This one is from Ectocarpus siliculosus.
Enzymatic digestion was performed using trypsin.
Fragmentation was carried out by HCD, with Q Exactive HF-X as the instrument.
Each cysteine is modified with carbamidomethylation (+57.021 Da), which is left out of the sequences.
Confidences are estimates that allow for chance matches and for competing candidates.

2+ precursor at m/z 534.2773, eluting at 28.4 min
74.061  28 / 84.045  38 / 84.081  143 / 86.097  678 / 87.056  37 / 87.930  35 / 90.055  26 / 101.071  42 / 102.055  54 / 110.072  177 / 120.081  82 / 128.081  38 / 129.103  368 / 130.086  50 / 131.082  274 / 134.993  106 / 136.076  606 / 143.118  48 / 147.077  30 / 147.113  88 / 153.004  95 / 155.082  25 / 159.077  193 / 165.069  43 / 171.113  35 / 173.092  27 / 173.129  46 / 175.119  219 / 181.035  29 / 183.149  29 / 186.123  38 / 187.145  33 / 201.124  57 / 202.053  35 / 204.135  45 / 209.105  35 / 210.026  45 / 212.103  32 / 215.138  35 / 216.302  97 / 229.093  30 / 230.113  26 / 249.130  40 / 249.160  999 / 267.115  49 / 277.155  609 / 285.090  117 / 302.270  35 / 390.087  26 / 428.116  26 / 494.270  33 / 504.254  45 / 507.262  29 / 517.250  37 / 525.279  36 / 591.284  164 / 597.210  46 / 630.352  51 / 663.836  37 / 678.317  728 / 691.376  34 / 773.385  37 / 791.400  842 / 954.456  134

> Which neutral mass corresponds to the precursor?
1066.540 Da. Working: subtract the proton mass 1.00728 from the m/z, then multiply by 2.

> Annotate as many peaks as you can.
ion	m/z
y1	175.12
y5	504.25
y6	591.28
y7	678.32
y8	791.40
y9	954.46
b2	277.16
y8-18	773.39
a2	249.16
int IS-28	173.13
int IS	201.12
imm L/I	86.10
imm N	87.06
imm Y	136.08

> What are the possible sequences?
IYISSNSGAR, probability 99%